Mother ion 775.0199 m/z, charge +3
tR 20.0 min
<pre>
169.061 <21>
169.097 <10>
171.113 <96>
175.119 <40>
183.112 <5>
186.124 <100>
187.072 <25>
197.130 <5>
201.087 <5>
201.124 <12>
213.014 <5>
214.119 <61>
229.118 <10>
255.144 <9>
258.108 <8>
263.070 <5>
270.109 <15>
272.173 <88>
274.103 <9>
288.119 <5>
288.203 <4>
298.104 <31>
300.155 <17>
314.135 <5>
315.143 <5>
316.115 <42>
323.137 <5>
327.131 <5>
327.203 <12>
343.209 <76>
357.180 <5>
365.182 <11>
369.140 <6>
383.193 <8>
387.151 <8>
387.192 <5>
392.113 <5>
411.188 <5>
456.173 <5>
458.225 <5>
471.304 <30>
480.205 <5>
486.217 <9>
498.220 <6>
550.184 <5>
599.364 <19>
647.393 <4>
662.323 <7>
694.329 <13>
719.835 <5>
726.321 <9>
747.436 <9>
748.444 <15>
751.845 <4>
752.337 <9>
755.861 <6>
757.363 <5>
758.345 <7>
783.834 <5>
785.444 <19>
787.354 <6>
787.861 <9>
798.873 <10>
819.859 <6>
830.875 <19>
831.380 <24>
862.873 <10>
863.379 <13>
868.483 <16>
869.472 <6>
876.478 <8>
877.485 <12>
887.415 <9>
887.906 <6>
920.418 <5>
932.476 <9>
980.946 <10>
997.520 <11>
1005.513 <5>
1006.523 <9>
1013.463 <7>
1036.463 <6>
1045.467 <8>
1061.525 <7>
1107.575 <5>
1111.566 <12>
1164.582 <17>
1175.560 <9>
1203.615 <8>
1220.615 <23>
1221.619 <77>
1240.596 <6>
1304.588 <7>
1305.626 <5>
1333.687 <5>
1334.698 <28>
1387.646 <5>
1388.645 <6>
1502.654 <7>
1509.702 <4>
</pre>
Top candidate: AVEGEISADM[Oxidation]ENEM[Oxidation]WQKAPR
How sure: very high, 99%
PTMs: oxidation on M10 and oxidation on M14
Chemical formula: C96H151N27O36S2
Monoisotopic mass: 2322.0256 Da
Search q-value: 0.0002
Protein: Putative Nitrite oxidoreductase, cytochrome c containing membrane subunit (NITMOv2_3640, A0A0K2GHE3)
Location: 313-332
Observed mass: 2322.038 Da
Residues whose order the peaks leave open: A1-V2, S7-A8
Peak identities:
171.113  b2
175.119  y1
255.144  y2-NH3
272.173  y2
274.103  int SAD
298.104  int EGE-H2O
300.155  b3
316.115  int EGE
343.209  y3
357.180  b4
392.113  int DM[Oxidation]E
458.225  y7-NH3 2+
471.304  y4
486.217  b5
599.364  y5
694.329  y11-CH4SO 2+
726.321  y11 2+
757.363  b8
783.834  y12 2+
785.444  y6
830.875  y14-CH4SO 2+
831.380  y14-CH4SO 2+ M+1
862.873  y14 2+
863.379  y14 2+ M+1
868.483  y7-CH4SO
932.476  y7
997.520  y8-CH4SO
1061.525  y8
1111.566  y9-CH4SO
1175.560  y9
1304.588  y10
1387.646  y11-CH4SO
1388.645  y11-CH4SO M+1
Another precursor seems to contribute: NVIGGTEETTTGVIR, charge 2, m/z 773.91; its peaks: b2 214.119, y2 288.203, b3 327.203, y7 747.436, y8 876.478, y12 1220.615

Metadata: The material is from Nitrospira moscoviensis. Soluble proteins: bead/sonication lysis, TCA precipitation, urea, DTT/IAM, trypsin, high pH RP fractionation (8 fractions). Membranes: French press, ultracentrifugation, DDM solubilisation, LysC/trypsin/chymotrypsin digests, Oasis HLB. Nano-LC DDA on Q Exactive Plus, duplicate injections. Sample details: strain: M-1; genome: NZ_CP011801.1; material: cells; medium: NOB mineral salts medium with nitrite; setting: membrane bioreactor, steady state; extract: membrane protein fraction (DDM solubilised). Digested with trypsin.